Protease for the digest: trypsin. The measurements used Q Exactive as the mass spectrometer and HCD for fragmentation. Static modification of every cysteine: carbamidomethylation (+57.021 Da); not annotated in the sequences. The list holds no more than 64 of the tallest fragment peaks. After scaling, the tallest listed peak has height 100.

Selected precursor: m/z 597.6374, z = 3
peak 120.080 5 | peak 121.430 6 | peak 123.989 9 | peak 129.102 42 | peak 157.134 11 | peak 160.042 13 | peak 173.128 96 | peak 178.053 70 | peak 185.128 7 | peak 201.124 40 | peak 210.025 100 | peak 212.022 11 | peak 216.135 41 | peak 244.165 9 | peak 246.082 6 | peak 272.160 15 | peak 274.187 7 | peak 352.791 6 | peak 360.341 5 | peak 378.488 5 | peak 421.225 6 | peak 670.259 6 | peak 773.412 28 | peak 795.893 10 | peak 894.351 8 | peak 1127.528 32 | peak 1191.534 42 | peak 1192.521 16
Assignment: SLAISKPTVNDEDM(+15.99)VR
Conf.: 0.90
Calculated monoisotopic mass: 1789.8880 Da
Precursor mass error: +1.3 ppm
Backbone bonds with an ion: 6 of 15
Ion assignments: 173.13: a2; 201.12: b2; 244.17: a3; 272.16: b3; 274.19: y2; 421.23: y3; 795.89: y14++; 894.35: y7; 1127.53: y10-CH4SO; 1191.53: y10